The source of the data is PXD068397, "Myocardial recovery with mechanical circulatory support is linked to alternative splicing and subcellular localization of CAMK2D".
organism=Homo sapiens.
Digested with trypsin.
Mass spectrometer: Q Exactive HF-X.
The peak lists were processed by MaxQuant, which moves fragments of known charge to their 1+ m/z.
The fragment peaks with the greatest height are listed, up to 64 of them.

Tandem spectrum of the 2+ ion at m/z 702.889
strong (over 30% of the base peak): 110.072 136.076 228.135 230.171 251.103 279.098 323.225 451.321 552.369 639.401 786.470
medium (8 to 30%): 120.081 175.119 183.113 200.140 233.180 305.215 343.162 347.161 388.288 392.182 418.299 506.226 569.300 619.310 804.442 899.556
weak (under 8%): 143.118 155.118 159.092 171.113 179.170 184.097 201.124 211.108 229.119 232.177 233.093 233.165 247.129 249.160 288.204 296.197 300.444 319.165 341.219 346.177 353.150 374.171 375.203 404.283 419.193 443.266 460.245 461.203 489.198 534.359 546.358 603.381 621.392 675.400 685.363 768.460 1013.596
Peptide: DYINLFSTK(tmtpro) (0.99)
Modifications: a TMTpro tag on K9
Molecular formula: C59[13C]7H102N12[15N]2O19
Share of listed intensity explained: 67%
Residues whose order the peaks leave open: D1-Y2
Explained peaks:
120.081 → imm. F
136.076 → imm. Y
200.140 → int. IN-CO
228.135 → int. IN
251.103 → a2
279.098 → b2
305.215 → cleaved tag
341.219 → int. INL
374.171 → b3-H2O
375.203 → int. NLF
392.182 → b3
451.321 → y1
489.198 → b4-NH3
506.226 → b4
534.359 → y2-H2O
552.369 → y2
619.310 → b5
621.392 → y3-H2O
639.401 → y3
768.460 → y4-H2O
786.470 → y4
899.556 → y5
1013.596 → y6